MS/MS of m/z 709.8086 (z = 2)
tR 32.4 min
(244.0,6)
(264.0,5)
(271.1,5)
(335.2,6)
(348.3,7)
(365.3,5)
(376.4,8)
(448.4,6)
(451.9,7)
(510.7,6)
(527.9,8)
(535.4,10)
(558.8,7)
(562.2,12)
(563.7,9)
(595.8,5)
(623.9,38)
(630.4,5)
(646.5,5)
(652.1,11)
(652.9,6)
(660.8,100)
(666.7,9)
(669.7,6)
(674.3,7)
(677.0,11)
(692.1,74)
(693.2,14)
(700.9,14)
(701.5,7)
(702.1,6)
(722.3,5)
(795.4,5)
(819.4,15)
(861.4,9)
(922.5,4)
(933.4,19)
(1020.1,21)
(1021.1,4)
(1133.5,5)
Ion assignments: 244.0 [y2], 510.7 [y8++], 562.2 [y4], 623.9 [y10++], 660.8 [prec-H3PO4++], 700.9 [prec-H2O++], 722.3 [y5], 819.4 [y6], 922.5 [y8-H3PO4], 933.4 [y7], 1133.5 [y9]
What it could be:
1. GDILSNPC[+57.0215]HT[+79.9663]PK, confident
Calculated monoisotopic mass: 1417.6061 Da; Bond coverage: 8 of 11; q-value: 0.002; Species: Mus musculus; Observed mass: 1417.603 Da

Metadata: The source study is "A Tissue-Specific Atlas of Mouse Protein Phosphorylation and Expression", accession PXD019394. The sample was obtained from Mus musculus. Conditions of this sample: run type: fraction series; material: testis; extract: phosphopeptides, SCX-IMAC enrichment; fraction: 9. Digestion was done with trypsin. The instrument was LTQ Orbitrap, and the fragmentation method was CID. Fragment m/z values are accurate only to about 0.5.